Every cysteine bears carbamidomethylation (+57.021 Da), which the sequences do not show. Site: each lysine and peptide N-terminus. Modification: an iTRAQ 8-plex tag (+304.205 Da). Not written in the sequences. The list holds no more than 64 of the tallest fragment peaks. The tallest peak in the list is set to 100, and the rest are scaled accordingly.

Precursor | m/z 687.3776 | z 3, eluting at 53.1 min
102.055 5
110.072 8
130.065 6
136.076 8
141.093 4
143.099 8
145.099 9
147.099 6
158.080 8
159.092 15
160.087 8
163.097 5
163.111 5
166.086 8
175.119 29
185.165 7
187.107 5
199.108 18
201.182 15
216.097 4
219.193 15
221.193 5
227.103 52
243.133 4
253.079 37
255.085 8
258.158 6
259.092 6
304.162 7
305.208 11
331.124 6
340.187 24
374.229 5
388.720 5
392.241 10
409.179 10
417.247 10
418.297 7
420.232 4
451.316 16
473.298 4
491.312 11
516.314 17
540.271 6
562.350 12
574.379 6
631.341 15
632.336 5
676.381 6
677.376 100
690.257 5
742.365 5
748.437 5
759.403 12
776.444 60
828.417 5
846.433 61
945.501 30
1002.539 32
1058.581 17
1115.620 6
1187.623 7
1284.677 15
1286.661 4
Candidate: SVADVPELVSQDVLER - near certain
Mods: only the fixed ones; Mass error: +0.3 ppm; Explained intensity: 67%; Protein match: Growth and transformation-dependent protein (C7M84_003263, A0A3R7MJ56); Residues: 85-100; Species: Penaeus vannamei; Observed mass: 2059.111 Da; Residues the ladder does not order: none
Peak annotations: 175.119: y1, 304.162: y2, 417.247: y3, 516.314: y4, 631.341: y5, 759.403: y6, 846.433: y7, 945.501: y8, 1058.581: y9, 1187.623: y10, 1284.677: y11, 392.241: b1, 491.312: b2, 562.350: b3, 677.376: b4, 776.444: b5, 1002.539: b7, 1115.620: b8, 742.365: y6-NH3, 828.417: y7-H2O, 473.298: b2-H2O, 187.107: internal VS, 199.108: internal PE-CO, 216.097: internal SQ, 227.103: internal PE, 243.133: internal EL, 331.124: internal SQD, 340.187: internal PEL, 102.055: immonium E

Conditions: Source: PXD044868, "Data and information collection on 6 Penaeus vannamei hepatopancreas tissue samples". Organism(s): Penaeus vannamei. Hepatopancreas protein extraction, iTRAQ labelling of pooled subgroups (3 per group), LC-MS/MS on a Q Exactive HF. Experimental condition: material: hepatopancreas; treatment: white spot syndrome virus infection; time: 12 h post infection. The proteins underwent trypsin digestion. Data acquired on Q Exactive HF.